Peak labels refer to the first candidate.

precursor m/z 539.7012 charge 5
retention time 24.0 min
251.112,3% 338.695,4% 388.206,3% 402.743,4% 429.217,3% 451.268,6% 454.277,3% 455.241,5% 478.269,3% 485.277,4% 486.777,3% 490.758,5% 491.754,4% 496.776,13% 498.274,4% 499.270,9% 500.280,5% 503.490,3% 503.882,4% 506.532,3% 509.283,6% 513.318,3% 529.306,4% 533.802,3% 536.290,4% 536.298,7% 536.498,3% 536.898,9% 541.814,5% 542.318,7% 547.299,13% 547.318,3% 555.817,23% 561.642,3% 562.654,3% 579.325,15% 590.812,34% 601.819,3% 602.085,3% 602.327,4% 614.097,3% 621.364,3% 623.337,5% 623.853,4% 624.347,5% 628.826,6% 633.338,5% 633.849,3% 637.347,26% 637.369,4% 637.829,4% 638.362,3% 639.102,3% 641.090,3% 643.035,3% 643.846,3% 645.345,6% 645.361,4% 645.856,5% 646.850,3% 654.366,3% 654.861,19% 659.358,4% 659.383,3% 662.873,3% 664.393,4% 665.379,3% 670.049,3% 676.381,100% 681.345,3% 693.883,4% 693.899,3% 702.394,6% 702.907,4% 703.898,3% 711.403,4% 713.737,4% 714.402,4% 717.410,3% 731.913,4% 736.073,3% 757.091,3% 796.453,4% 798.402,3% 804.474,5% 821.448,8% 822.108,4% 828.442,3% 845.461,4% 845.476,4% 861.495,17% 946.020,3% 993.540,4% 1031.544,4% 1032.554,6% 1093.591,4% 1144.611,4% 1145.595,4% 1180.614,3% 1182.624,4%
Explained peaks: 451.268 y3 | 579.325 y4 | 676.381 y5 | 338.695 y5^2 | 804.474 y6 | 402.743 y6^2 | 861.495 y7 | 496.776 y8^2 | 1093.591 y9 | 547.299 y9^2 | 1180.614 y10 | 590.812 y10^2 | 654.861 y11^2 | 711.403 y12^2 | 429.217 b3 | 499.270 b8^2 | 555.817 b9^2 | 637.347 b10^2 | 693.883 b11^2 | 946.020 b16^2 | 659.358 y5-NH3 | 645.856 y11-H2O^2 | 702.394 y12-H2O^2 | 455.241 b7-NH3^2 | 490.758 b8-NH3^2 | 628.826 b10-NH3^2 | 536.290 parent-NH3^5
Assignment: KNWQNVRALYIKSTMGKPQRLY
Confidence: 99%
Modified residues: none
Precursor error: +4.0 ppm
Bonds covered: 13 of 21
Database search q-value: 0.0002
Protein: Large ribosomal subunit protein uL1 (Rpl10a, P53026)
Protein positions: 196-217
Organism: Mus musculus
Precursor neutral mass: 2693.470 Da
Stretches of unproven order: K1-W3, Q4-A8, R20-Y22

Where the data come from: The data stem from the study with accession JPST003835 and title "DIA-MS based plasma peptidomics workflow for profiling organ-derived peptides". The sample under study is from Mus musculus. Recorded for this sample: material: liver; extract: endogenous peptide extract. Sample preparation did not include digestion with a protease. Instrument: timsTOF HT.